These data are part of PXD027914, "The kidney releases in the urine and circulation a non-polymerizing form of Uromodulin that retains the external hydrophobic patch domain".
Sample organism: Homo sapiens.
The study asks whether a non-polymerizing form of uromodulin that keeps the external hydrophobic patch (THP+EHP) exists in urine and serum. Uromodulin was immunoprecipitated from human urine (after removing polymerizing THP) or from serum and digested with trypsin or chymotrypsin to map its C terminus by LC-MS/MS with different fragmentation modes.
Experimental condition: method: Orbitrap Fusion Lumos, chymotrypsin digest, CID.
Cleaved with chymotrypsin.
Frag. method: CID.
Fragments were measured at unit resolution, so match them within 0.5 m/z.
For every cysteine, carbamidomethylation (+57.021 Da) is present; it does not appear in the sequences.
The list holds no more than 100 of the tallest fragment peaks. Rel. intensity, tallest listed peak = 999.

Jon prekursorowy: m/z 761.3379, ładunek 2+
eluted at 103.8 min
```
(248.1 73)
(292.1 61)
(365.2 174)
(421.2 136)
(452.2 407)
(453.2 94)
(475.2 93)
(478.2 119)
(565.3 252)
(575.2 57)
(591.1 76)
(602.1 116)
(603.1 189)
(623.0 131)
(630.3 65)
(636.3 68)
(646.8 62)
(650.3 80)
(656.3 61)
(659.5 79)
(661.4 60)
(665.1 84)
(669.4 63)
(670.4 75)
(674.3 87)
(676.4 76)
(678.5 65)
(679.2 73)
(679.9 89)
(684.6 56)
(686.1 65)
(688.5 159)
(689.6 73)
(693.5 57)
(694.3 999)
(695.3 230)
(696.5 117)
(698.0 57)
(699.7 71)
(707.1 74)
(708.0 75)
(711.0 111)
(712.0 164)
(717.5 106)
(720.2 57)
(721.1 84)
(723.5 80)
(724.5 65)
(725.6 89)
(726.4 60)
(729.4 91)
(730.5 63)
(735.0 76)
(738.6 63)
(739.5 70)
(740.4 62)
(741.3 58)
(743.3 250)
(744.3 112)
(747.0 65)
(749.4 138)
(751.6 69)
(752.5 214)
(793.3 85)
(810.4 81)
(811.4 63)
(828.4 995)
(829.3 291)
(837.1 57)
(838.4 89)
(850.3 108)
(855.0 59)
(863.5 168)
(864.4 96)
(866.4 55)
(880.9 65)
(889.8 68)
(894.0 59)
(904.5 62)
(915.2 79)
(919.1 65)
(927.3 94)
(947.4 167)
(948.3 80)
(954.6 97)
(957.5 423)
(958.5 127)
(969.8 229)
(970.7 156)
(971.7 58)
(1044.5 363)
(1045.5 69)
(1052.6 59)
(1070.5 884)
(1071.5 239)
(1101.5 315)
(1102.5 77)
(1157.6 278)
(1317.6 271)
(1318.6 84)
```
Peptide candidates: {"YQEGPPGVEISCW": "99%"}
Modified residues: only the fixed ones; Chemical formula: C68H96N16O22S; Calculated monoisotopic mass: 1520.6606 Da; Precursor mass error: +0.4 ppm; Explained intensity: 56%; Backbone bonds with an ion: 11 of 12; Protein: Inter-alpha-trypsin inhibitor heavy chain H4 (ITIH4, Q14624); Protein positions: 914-926; Order not fixed by the main ion series: Y1-Q2
Explained peaks:
365.2 y2
452.2 y3
565.3 y4
694.3 y5
793.3 y6
850.3 y7
947.4 y8
1044.5 y9
1101.5 y10
292.1 b2
421.2 b3
478.2 b4
575.2 b5
729.4 b7
828.4 b8
957.5 b9
1070.5 b10
1157.6 b11
1317.6 b12
810.4 b8-H2O
1052.6 b10-H2O
752.5 prec-H2O 2+
453.2 y3 M+1
695.3 y5 M+1
829.3 b8 M+1
948.3 y8 M+1
958.5 b9 M+1
1045.5 y9 M+1
1071.5 b10 M+1
1102.5 y10 M+1
1318.6 b12 M+1